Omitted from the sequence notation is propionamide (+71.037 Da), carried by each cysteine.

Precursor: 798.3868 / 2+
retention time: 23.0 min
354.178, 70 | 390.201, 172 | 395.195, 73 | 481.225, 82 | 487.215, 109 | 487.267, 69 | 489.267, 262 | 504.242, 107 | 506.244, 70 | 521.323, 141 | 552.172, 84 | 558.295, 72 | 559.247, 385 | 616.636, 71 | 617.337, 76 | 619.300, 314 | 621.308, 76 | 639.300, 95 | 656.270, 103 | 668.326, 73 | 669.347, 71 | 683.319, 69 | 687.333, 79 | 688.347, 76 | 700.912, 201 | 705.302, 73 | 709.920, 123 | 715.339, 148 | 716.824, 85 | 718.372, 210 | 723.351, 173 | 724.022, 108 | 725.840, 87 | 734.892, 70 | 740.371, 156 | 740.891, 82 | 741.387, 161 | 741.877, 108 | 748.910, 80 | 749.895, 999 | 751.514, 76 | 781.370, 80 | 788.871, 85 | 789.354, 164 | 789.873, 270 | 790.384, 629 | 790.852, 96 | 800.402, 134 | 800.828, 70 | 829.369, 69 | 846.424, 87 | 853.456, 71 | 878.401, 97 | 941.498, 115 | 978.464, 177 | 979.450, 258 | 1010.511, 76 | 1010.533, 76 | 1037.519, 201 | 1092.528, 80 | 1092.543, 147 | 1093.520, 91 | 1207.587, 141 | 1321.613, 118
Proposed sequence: RTEGDGVYTLNNEK 85%; alternatively something else 15%
Mods: none | Elemental formula: C66H106N20O26 | Mass error: +0.2 ppm | Bond coverage: 6 of 13 | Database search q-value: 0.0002 | Peptide ends: one end was not made by the enzyme
Peak annotations:
354.178, 70 unassigned | 390.201, 172 y3 | 395.195, 73 unassigned | 481.225, 82 b9-H2O²⁺ | 487.215, 109 y4-NH3 | 487.267, 69 unassigned | 489.267, 262 unassigned | 504.242, 107 y4 | 506.244, 70 unassigned | 521.323, 141 unassigned | 552.172, 84 unassigned | 558.295, 72 unassigned | 559.247, 385 b5 | 616.636, 71 unassigned | 617.337, 76 unassigned | 619.300, 314 unassigned | 621.308, 76 unassigned | 639.300, 95 unassigned | 656.270, 103 unassigned | 668.326, 73 unassigned | 669.347, 71 unassigned | 683.319, 69 unassigned | 687.333, 79 unassigned | 688.347, 76 unassigned | 700.912, 201 unassigned | 705.302, 73 unassigned | 709.920, 123 unassigned | 715.339, 148 b7 | 716.824, 85 b13-NH3²⁺ | 718.372, 210 y6 | 723.351, 173 unassigned | 724.022, 108 unassigned | 725.840, 87 unassigned | 734.892, 70 unassigned | 740.371, 156 unassigned | 740.891, 82 unassigned | 741.387, 161 unassigned | 741.877, 108 unassigned | 748.910, 80 unassigned | 749.895, 999 unassigned | 751.514, 76 unassigned | 781.370, 80 unassigned | 788.871, 85 unassigned | 789.354, 164 unassigned | 789.873, 270 prec-NH3²⁺ | 790.384, 629 unassigned | 790.852, 96 unassigned | 800.402, 134 unassigned | 800.828, 70 unassigned | 829.369, 69 unassigned | 846.424, 87 unassigned | 853.456, 71 unassigned | 878.401, 97 b8 | 941.498, 115 unassigned | 978.464, 177 unassigned | 979.450, 258 b9 | 1010.511, 76 unassigned | 1010.533, 76 unassigned | 1037.519, 201 y9 | 1092.528, 80 b10 | 1092.543, 147 unassigned | 1093.520, 91 unassigned | 1207.587, 141 unassigned | 1321.613, 118 y12-NH3

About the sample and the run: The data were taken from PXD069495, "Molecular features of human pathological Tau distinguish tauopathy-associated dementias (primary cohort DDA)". The sample comes from Homo sapiens. Conditions of this sample: material: cerebral cortex; clinical group: Alzheimer disease; extract: sarkosyl-insoluble fraction. Proteolysis: trypsin. Note that the instrument was timsTOF Pro.